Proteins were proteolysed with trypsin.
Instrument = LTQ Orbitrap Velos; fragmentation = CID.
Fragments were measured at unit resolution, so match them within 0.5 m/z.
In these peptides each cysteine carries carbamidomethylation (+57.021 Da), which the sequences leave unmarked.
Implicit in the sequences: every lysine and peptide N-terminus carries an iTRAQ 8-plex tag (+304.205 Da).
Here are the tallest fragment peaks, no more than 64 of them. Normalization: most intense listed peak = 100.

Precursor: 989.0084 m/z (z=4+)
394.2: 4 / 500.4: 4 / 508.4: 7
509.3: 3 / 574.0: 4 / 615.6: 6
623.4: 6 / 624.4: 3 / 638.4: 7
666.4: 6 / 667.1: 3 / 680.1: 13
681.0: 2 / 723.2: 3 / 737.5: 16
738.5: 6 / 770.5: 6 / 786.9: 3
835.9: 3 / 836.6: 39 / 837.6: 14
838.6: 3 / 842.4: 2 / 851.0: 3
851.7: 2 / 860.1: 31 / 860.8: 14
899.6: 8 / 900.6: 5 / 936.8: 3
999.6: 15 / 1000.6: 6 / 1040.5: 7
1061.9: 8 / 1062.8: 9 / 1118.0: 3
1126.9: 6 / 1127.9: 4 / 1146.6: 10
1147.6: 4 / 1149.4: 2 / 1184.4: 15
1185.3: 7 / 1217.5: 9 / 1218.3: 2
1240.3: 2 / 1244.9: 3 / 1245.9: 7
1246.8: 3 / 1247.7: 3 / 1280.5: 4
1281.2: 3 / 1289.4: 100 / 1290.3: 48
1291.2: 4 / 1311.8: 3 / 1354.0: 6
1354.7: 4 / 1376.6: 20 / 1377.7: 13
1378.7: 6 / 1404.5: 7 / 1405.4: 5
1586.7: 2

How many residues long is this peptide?
Residues: 25.

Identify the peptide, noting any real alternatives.
GFEVVYM[+15.9949]TEPIDEYCVQQLKEFDGK
Confidence: 0.99

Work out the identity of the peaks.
[(508.4, "y2"), (623.4, "y3"), (624.4, "y3 iso1"), (638.4, "b3"), (737.5, "b4"), (738.5, "b4 iso1"), (770.5, "y4"), (836.6, "b5"), (837.6, "b5 iso1"), (860.1, "y16^3+"), (899.6, "y5"), (999.6, "b6"), (1000.6, "b6 iso1"), (1061.9, "y12^2+"), (1126.9, "y13^2+"), (1146.6, "b7"), (1147.6, "b7 iso1"), (1184.4, "y14^2+"), (1289.4, "y16^2+"), (1311.8, "b19^2+"), (1354.0, "y17^2+"), (1376.6, "b9"), (1377.7, "b9 iso1"), (1404.5, "y18^2+")]

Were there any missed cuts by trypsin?
1, located after K20.

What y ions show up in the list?
y2, y3, y4, y5, y12, y13, y14, y16, y17 and y18.

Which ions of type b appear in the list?
b3, b4, b5, b6, b7, b9 and b19.

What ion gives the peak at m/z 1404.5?
m/z: 1404.5 | Ion: y18^2+ | Description: the last 18 residues (TEPIDEYCVQQLKEFDGK), charge 2+